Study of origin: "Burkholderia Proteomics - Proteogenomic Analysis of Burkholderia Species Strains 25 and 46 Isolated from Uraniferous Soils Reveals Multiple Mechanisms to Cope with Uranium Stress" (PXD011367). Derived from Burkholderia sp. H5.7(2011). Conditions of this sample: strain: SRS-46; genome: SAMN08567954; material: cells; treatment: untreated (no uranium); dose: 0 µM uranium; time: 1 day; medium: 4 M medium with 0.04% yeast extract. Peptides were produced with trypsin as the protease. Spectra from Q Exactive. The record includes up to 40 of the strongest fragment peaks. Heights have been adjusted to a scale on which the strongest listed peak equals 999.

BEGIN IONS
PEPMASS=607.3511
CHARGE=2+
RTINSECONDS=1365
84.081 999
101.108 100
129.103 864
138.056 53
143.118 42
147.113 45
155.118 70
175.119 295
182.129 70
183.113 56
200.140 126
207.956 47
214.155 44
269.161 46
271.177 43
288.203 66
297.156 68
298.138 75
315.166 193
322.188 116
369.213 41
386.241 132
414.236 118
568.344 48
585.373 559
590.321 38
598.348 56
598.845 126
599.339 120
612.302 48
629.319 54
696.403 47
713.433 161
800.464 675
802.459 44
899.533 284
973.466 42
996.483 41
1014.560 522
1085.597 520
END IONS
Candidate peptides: {"KADVSQPTVIR": 0.99}
Modified residues: none
Molecular formula: C52H92N16O17
Error: +4.1 ppm
Explained intensity: 74%
Backbone bonds with an ion: 8 of 10
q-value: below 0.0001
Order not fixed by the main ion series: P7-V9
Labelled peaks:
84.081: K-NH3 immonium
101.108: a1
175.119: y1
182.129: b2-H2O
183.113: b2-NH3
200.140: b2
271.177: y2-NH3
288.203: y2
297.156: b3-H2O
298.138: b3-NH3
315.166: b3
386.241: a4
414.236: b4
568.344: y5-NH3
585.373: y5
598.348: precursor-H2O++
612.302: b6-NH3
696.403: y6-NH3
713.433: y6
800.464: y7
899.533: y8
1014.560: y9
1085.597: y10